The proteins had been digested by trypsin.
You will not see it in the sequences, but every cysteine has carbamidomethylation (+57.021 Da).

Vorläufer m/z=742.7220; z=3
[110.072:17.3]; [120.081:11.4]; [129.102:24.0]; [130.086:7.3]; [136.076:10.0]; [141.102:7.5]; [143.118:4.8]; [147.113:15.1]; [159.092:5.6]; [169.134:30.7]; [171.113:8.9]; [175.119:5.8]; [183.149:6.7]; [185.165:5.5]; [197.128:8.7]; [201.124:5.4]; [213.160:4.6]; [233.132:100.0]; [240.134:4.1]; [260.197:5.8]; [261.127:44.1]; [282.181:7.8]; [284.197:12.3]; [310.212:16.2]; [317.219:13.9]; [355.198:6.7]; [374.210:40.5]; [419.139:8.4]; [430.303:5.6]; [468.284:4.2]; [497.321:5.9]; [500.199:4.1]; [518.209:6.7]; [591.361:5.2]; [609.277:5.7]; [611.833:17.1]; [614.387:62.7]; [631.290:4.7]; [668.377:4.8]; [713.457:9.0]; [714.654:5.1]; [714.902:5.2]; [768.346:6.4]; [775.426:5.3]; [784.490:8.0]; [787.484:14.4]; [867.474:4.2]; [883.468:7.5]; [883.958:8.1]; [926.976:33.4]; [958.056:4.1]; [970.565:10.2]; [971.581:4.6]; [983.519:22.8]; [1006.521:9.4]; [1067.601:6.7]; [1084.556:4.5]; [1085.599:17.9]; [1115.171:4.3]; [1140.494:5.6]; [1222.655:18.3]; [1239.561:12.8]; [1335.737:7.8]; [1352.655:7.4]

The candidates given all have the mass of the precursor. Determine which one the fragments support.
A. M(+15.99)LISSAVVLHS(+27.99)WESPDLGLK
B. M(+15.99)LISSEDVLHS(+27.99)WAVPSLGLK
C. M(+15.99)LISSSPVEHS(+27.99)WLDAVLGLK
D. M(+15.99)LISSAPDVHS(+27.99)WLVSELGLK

B: M(+15.99)LISSEDVLHS(+27.99)WAVPSLGLK. Per candidate, the matched b and y ions number 10 for A, 19 for B, 9 for C and 9 for D.

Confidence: 90%
Annotation: 233.132 (a(2)), 614.387 (y(6)), 261.127 (b(2)), 374.210 (b(3)), 926.976 (y(17)^2+), 129.102 (y(1)-H2O), 983.519 (y(18)^2+), 1222.655 (y(11)), 1085.599 (y(10)), 110.072 (immonium H), 611.833 (y(11)^2+), 310.212 (b(3)-CH4SO), 147.113 (y(1)), 317.219 (y(3)), 284.197 (internal-LGL), 970.565 (y(9)), 713.457 (y(7)), 171.113 (internal-AV), 197.128 (b(2)-CH4SO), 419.139 (internal-SSED), 784.490 (y(8)), 1335.737 (y(12)), 883.468 (y(16)^2+), 130.086 (y(1)-NH3), 355.198 (internal-AVPS), 260.197 (y(2)), 159.092 (immonium W), 430.303 (y(4)), 185.165 (internal-VL-CO), 201.124 (internal-IS), 775.426 (y(14)^2+), 668.377 (y(12)^2+), 143.118 (internal-AV-CO), 213.160 (internal-VL), 468.284 (internal-PSLGL)